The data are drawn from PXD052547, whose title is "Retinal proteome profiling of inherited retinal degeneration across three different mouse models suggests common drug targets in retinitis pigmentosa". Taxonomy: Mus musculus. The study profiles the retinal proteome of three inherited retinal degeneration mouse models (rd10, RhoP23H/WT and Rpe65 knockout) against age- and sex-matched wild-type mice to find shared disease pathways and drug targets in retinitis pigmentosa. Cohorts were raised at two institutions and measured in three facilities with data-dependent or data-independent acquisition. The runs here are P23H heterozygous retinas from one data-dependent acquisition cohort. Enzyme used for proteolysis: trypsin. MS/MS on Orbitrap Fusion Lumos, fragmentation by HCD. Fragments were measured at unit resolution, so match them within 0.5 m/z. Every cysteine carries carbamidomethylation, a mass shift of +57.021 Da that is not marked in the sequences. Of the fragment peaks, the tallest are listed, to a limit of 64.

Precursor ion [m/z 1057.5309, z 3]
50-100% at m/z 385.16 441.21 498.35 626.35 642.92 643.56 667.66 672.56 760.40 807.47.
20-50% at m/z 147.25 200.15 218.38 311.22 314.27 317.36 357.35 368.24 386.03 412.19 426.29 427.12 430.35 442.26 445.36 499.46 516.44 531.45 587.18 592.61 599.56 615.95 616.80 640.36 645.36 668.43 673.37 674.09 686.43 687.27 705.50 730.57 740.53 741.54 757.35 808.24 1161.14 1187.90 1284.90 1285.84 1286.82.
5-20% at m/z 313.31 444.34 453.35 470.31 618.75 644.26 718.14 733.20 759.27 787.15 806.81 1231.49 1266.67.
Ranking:
- ANQAIQMACQN[+0.9840]LVDPGSSPSQVLSAATIVAK: 0.50
- ANQAIQMACQ[+0.9840]NLVDPGSSPSQVLSAATIVAK: 0.30
- ANQAIQMACQNLVDPGSSPSQVLSAATIVAK picked at isotope +1: 0.10
- ANQAIQMACQNLVDPGSSPSQ[+0.9840]VLSAATIVAK: 0.05
Protein: Talin-2 (Tln2, Q71LX4); Position in protein: 1473-1503; Taxon: Mus musculus; Measured neutral mass: 3169.571 Da
Fragment ions, taking the likeliest candidate:
- 147.25: y1 +K
- 218.38: y2 +A
- 317.36: y3 +V
- 430.35: y4 +I
- 531.45: y5 +T
- 760.40: y8 +SAA
- 1187.90: y12
- 1284.90: y13 +P
- 642.92: y13++
- 686.43: y14++ +S
- 314.27: b3 +ANQ
- 385.16: b4 +A
- 498.35: b5 +I
- 626.35: b6 +Q
- 757.35: b7 +M
- 1231.49: b11
- 200.15: y2-H2O
- 368.24: b4-NH3
- 470.31: a5
- 386.03: b4 M+1
- 499.46: b5 M+1